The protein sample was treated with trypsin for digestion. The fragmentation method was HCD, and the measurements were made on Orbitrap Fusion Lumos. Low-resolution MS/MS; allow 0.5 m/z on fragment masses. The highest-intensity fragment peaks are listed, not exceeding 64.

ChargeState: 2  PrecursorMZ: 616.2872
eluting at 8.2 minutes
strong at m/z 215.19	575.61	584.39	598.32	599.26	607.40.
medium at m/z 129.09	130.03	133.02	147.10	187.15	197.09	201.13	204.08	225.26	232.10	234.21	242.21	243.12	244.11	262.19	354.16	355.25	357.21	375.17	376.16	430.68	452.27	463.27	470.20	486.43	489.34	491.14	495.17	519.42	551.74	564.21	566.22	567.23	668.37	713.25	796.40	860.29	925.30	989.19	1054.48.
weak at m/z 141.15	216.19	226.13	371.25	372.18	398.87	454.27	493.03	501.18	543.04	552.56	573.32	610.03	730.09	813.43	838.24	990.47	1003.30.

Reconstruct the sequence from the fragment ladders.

The 2+ precursor at m/z 616.2872 corresponds to a neutral mass of 1230.560 Da.

In the y series, reading runs from the C-terminus and begins at water plus a proton (19.018):
y1 147.10: +128.08 = K/Q
y2 262.19: +115.09 = D
y3 376.16: +113.97 = N
y4 489.34: +113.18 = L/I
y6 713.25: +223.91 = a mass that would fit H + S
y7 860.29: +147.04 = possibly F, or M(+15.99)
y8 989.19: +128.90 = E
From the last y ion to the intact peptide (MH+): 242.38 = a mass that would fit E + L/I, or K/Q + N

b fragments, read from the N-terminus, starting with one proton (1.007):
b? 372.18: +371.17 = a gap, not read here
b? 519.42: +147.24 = possibly F, or M(+15.99)

So far the sequence reads <gap 242.38>E<gap 147.24><gap 223.91>LND(K/Q), with masses in place of the unread parts. L is written for L/I.

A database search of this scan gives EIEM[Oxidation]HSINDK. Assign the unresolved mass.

EI weighs 242.127, for the gap of 242.38.
M[Oxidation] weighs 147.035, for the gap of 147.24.
HS weighs 224.091, for the gap of 223.91.
Its calculated mass is 1230.555 Da, and the precursor gives 1230.560.

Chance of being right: 99%
Peak identities: 129.09: y1-H2O | 147.10: y1 | 215.19: a2 | 225.26: b2-H2O | 262.19: y2 | 354.16: b3-H2O | 357.21: y6^2+ | 372.18: b3 | 376.16: y3 | 430.68: y7^2+ | 489.34: y4 | 491.14: a4 | 495.17: y8^2+ | 501.18: b4-H2O | 519.42: b4 | 551.74: y9^2+ | 607.40: p-H2O^2+ | 713.25: y6 | 838.24: b7-H2O | 860.29: y7 | 989.19: y8